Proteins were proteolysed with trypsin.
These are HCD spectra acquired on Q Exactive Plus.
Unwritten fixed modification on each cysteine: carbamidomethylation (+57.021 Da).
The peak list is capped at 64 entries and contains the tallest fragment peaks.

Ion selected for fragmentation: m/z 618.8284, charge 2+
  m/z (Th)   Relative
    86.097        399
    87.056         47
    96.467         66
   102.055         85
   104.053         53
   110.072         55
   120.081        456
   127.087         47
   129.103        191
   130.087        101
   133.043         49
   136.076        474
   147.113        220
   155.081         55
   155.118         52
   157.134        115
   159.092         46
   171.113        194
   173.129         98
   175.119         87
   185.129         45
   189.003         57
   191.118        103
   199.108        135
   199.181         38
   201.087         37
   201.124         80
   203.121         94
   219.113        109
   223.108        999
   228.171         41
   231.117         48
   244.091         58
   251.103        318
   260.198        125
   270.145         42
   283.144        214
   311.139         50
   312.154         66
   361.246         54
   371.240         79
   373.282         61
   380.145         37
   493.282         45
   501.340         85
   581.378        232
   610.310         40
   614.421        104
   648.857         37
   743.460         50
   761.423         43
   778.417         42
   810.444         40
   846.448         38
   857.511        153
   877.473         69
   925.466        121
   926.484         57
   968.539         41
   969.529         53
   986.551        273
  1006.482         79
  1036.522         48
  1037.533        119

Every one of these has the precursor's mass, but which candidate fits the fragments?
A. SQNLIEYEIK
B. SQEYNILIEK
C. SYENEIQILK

The answer is SYENEIQILK, option C. Matched b and y ions stand at 2 for A, 1 for B and 10 for C.

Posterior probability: 0.99
Fragment assignments:
223.108 a2
136.076 Imm-Y
86.097 Imm-L/I
251.103 b2
986.551 y8
147.113 y1
129.103 y1-H2O
857.511 y7
260.198 y2
614.421 y5
130.087 y1-NH3
501.340 y4
102.055 Imm-E
373.282 y3
244.091 int EN
969.529 y8-NH3
743.460 y6
87.056 Imm-N
968.539 y8-H2O
610.310 precursor-NH3^2+
380.145 b3